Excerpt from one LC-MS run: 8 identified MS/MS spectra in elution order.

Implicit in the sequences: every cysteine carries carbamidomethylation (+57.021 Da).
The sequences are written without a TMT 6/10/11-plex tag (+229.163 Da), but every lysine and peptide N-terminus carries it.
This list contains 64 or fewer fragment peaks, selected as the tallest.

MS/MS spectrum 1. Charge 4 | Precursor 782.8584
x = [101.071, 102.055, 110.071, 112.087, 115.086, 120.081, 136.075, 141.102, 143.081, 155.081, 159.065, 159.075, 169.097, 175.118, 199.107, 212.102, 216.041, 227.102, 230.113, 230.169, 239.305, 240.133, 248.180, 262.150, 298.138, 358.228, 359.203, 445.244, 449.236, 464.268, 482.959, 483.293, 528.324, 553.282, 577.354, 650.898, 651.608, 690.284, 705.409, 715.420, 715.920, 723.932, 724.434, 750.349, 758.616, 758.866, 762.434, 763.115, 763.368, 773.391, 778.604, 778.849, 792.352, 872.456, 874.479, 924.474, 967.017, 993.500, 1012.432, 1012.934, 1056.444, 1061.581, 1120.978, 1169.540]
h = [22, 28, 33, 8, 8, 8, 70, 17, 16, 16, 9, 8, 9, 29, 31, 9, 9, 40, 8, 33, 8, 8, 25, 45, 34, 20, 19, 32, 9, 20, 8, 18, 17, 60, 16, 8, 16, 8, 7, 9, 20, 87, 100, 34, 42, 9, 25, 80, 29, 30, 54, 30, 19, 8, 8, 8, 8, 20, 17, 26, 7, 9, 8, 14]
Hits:
  AYLQGVAEDRDY[Phospho]MSDSEVSSTRPSR - 85%
Marked peaks: 101.071 = imm. Q | 102.055 = imm. E | 112.087 = imm. R-NH3 | 136.075 = imm. Y | 175.118 = y1 | 216.041 = imm. Y(ph) | 230.169 = tag ion | 262.150 = y2 | 359.203 = y3 | 445.244 = y8^2+ | 464.268 = b2 | 553.282 = y10^2+ | 577.354 = b3 | 651.608 = y16^3+ | 705.409 = b4 | 762.434 = b5 | 773.391 = y7-NH3 | 778.604 = precursor-NH3^4+ | 778.849 = precursor-NH3^4+ isotope | 872.456 = y8-NH3 | 1012.432 = b15^2+ | 1012.934 = b15^2+ isotope | 1061.581 = b8

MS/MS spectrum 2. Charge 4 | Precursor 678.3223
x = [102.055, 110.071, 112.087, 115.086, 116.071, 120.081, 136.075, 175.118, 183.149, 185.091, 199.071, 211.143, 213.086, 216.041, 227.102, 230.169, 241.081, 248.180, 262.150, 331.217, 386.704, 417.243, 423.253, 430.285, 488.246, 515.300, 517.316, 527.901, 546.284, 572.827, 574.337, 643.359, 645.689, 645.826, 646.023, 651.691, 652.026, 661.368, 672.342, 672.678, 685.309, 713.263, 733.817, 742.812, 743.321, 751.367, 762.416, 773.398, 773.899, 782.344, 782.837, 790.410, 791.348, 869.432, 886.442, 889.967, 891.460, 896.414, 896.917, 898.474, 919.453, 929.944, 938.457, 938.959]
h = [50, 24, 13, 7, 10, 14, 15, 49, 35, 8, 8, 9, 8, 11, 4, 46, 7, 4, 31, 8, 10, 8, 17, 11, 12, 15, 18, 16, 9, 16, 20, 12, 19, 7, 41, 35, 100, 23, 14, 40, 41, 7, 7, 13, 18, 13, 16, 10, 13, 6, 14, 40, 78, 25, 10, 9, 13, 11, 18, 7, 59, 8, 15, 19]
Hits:
  TVSGSEEPLPDTY[Phospho]RPPEELER - 99%
Marked peaks: 102.055 = imm. E | 112.087 = imm. R-NH3 | 136.075 = imm. Y | 175.118 = y1 | 216.041 = imm. Y(ph) | 230.169 = tag ion | 331.217 = b1 | 417.243 = y3 | 430.285 = b2 | 517.316 = b3 | 527.901 = y12^3+ | 546.284 = y4 | 574.337 = b4 | 643.359 = b5-H2O | 661.368 = b5 | 685.309 = y10^2+ | 713.263 = int. PDTY[Phospho]R | 733.817 = y11-H2O^2+ | 762.416 = a6 | 782.344 = y12-H2O^2+ | 782.837 = y12-NH3^2+ | 790.410 = b6 | 791.348 = y12^2+ | 869.432 = y7 | 891.460 = a7 | 896.414 = y14^2+ | 896.917 = y14^2+ isotope | 919.453 = b7

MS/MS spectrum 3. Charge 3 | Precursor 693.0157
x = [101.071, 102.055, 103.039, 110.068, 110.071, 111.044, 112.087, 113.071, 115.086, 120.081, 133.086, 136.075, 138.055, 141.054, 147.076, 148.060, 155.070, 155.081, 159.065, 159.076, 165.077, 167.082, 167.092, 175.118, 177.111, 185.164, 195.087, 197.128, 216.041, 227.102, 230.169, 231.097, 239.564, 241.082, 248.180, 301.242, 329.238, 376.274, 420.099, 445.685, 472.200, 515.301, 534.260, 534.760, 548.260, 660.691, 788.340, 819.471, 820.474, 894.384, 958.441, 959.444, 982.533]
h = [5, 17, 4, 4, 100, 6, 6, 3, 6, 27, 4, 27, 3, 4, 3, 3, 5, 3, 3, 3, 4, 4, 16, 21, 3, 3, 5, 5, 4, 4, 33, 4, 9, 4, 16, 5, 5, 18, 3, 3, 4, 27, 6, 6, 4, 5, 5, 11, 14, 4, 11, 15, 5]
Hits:
  VY[Phospho]ESIGHYGGETVK - 90%
Marked peaks: 102.055 = imm. E | 110.071 = imm. H | 136.075 = imm. Y | 216.041 = imm. Y(ph) | 230.169 = tag ion | 301.242 = a1 | 329.238 = b1 | 376.274 = y1 | 548.260 = b7^2+ | 788.340 = b4 | 819.471 = y6 | 958.441 = b6 | 982.533 = y7

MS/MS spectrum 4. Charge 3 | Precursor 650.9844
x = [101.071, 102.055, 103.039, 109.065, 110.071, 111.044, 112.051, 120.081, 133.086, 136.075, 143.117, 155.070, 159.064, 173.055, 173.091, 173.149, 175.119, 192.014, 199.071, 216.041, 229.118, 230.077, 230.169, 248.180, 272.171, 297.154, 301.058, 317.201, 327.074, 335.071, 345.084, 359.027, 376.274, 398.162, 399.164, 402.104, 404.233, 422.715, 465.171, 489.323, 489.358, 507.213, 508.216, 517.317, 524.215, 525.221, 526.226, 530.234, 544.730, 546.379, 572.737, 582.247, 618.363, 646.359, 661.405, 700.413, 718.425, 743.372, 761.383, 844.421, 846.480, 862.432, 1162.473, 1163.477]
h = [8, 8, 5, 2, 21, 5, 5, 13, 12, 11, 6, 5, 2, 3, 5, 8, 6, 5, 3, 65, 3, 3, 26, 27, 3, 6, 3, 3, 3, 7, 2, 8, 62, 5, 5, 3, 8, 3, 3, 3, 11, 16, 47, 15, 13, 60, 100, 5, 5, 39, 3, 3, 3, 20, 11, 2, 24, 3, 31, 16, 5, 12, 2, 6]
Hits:
  SSLEDTY[Phospho]GAGDGLK - 95%
Marked peaks: 102.055 = imm. E | 136.075 = imm. Y | 216.041 = imm. Y(ph) | 230.077 = int. GDG | 230.169 = tag ion | 317.201 = b1 | 376.274 = y1 | 402.104 = int. TY[Phospho]G | 404.233 = b2 | 489.323 = a3 | 489.358 = y2 | 517.317 = b3 | 546.379 = y3 | 618.363 = a4 | 646.359 = b4 | 661.405 = y4 | 700.413 = y5-H2O | 718.425 = y5 | 743.372 = b5-H2O | 761.383 = b5 | 844.421 = b6-H2O | 846.480 = y7 | 862.432 = b6 | 1162.473 = b8

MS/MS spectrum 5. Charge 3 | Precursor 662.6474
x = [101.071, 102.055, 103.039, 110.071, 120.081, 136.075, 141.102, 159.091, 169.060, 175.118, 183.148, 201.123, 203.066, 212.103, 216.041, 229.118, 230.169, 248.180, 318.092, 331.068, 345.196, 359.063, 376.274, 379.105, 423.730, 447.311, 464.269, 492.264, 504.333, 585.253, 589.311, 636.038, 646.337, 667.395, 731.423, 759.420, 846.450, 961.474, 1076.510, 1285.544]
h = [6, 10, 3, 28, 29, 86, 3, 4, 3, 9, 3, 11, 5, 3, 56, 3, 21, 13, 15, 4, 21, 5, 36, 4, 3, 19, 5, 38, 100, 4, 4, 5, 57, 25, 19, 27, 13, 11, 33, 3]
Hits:
  DFPGLSDDY[Phospho]YGAK - 98%
Marked peaks: 120.081 = imm. F | 136.075 = imm. Y | 201.123 = int. LS | 203.066 = int. SD | 216.041 = imm. Y(ph) | 230.169 = tag ion | 318.092 = int. SDD | 331.068 = int. DY[Phospho]-CO | 345.196 = b1 | 359.063 = int. DY[Phospho] | 376.274 = y1 | 447.311 = y2 | 464.269 = a2 | 492.264 = b2 | 504.333 = y3 | 585.253 = int. PGLSDD | 589.311 = b3 | 646.337 = b4 | 667.395 = y4 | 731.423 = a5 | 759.420 = b5 | 846.450 = b6 | 961.474 = b7 | 1076.510 = b8

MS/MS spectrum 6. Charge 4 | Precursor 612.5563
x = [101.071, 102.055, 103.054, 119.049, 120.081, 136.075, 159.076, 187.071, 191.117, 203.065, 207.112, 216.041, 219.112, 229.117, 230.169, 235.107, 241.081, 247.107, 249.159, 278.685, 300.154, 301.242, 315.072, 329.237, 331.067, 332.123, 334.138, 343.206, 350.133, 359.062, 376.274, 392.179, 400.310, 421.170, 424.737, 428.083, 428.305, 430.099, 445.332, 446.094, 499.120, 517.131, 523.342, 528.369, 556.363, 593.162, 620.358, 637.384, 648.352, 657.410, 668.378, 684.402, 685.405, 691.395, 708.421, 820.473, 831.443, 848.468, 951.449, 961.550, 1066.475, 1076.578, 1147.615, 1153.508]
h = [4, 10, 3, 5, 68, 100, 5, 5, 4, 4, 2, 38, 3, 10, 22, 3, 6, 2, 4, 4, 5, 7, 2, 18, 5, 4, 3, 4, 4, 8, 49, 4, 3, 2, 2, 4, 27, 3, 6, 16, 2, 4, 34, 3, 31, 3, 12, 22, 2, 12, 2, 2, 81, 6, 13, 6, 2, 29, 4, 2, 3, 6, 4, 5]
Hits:
  VVQEYIDAFSDY[Phospho]ANFK - 90%
Marked peaks: 101.071 = imm. Q | 102.055 = imm. E | 120.081 = imm. F | 136.075 = imm. Y | 159.076 = int. DA-CO | 187.071 = int. DA | 191.117 = int. AF-CO | 203.065 = int. SD | 207.112 = int. FS-CO | 216.041 = imm. Y(ph) | 219.112 = int. AF | 229.117 = int. ID | 230.169 = tag ion | 235.107 = int. FS | 300.154 = int. IDA | 301.242 = a1 | 315.072 = int. Y[Phospho]A | 329.237 = b1 | 331.067 = int. DY[Phospho]-CO | 332.123 = int. FSD-H2O | 334.138 = int. DAF | 350.133 = int. FSD | 359.062 = int. DY[Phospho] | 376.274 = y1 | 392.179 = int. YID | 400.310 = a2 | 421.170 = int. QEY | 428.083 = int. SDY[Phospho]-H2O | 428.305 = b2 | 430.099 = int. DY[Phospho]A | 446.094 = int. SDY[Phospho] | 517.131 = int. SDY[Phospho]A | 523.342 = y2 | 528.369 = a3 | 556.363 = b3 | 593.162 = int. FSDY[Phospho] | 620.358 = y3-NH3 | 637.384 = y3 | 657.410 = a4 | 668.378 = b4-NH3 | 685.405 = b4 | 691.395 = y4-NH3 | 708.421 = y4 | 820.473 = a5 | 831.443 = b5-NH3 | 848.468 = b5 | 951.449 = y5 | 961.550 = b6 | 1066.475 = y6 | 1076.578 = b7 | 1147.615 = b8 | 1153.508 = y7

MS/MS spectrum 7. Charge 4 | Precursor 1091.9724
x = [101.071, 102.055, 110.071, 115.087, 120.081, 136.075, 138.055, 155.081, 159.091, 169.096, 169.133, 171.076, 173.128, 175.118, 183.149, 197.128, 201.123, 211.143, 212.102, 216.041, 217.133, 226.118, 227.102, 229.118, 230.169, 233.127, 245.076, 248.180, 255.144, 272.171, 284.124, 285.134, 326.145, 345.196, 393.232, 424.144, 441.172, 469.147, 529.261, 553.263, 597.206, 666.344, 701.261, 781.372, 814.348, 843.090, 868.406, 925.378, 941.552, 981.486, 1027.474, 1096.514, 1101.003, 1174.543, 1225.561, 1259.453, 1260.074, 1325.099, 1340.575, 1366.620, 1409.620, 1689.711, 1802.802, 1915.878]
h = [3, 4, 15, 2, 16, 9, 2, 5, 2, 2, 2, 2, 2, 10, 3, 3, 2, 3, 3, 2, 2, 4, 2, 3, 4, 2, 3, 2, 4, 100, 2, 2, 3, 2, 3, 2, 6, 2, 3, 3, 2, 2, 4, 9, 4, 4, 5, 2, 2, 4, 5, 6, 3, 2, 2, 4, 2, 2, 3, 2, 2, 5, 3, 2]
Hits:
  YCLDSLDEDSFDIIHFFGNETSPGGNDFEIY[Phospho]ADPR - 90%
Marked peaks: 102.055 = imm. E | 110.071 = imm. H | 120.081 = imm. F | 136.075 = imm. Y | 155.081 = int. PG | 173.128 = int. SL-CO | 175.118 = y1 | 201.123 = int. SL | 212.102 = int. PGG | 216.041 = imm. Y(ph) | 229.118 = int. LD | 230.169 = tag ion | 245.076 = int. DE | 255.144 = y2-NH3 | 272.171 = y2 | 284.124 = int. ADP | 285.134 = int. HF | 326.145 = int. PGGN | 393.232 = b1 | 441.172 = int. PGGND | 553.263 = b2 | 666.344 = b3 | 701.261 = y5 | 781.372 = b4 | 814.348 = y6 | 868.406 = b5 | 925.378 = y7-H2O | 981.486 = b6 | 1096.514 = b7 | 1225.561 = b8 | 1340.575 = b9 | 1689.711 = b12 | 1802.802 = b13 | 1915.878 = b14

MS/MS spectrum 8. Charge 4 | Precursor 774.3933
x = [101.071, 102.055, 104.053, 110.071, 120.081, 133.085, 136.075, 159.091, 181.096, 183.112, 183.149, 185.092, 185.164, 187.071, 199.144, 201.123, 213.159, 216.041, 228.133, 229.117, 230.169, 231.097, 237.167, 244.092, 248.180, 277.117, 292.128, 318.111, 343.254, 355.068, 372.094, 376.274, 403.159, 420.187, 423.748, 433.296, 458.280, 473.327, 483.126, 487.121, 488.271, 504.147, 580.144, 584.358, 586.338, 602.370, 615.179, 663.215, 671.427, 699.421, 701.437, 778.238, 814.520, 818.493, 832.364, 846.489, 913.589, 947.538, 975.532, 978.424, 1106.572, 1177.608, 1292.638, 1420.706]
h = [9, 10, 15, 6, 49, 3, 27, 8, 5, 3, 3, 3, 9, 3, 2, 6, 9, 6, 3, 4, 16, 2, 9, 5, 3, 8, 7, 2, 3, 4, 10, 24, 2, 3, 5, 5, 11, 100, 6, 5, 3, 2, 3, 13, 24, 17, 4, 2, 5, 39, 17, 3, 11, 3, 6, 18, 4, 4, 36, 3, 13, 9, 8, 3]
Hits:
  LDQLFEMADQY[Phospho]QYQVVLVEPK - 90%
  LDQLFEMADQYQY[Phospho]QVVLVEPK - 10%
Marked peaks for the leading candidate: 101.071 = imm. Q | 102.055 = imm. E | 104.053 = imm. M | 120.081 = imm. F | 136.075 = imm. Y | 185.164 = int. VL-CO | 187.071 = int. AD | 199.144 = int. VV | 201.123 = int. VE-CO | 213.159 = int. VL | 216.041 = imm. Y(ph) | 228.133 = int. QV | 229.117 = int. VE | 230.169 = tag ion | 237.167 = y2^2+ | 244.092 = int. DQ | 277.117 = int. FE | 292.128 = int. QY | 318.111 = int. MAD | 343.254 = b1 | 372.094 = int. QY[Phospho] | 376.274 = y1 | 420.187 = int. QYQ | 458.280 = b2 | 473.327 = y2 | 487.121 = int. DQY[Phospho] | 584.358 = y3-H2O | 586.338 = b3 | 602.370 = y3 | 615.179 = int. DQY[Phospho]Q | 663.215 = int. QY[Phospho]QY | 671.427 = a4 | 699.421 = b4 | 701.437 = y4 | 814.520 = y5 | 818.493 = a5 | 846.489 = b5 | 913.589 = y6 | 947.538 = a6 | 975.532 = b6 | 1106.572 = b7 | 1177.608 = b8 | 1292.638 = b9 | 1420.706 = b10

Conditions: The sample was taken from Mus musculus. Digestion enzyme: trypsin. Peptide fragmentation: HCD.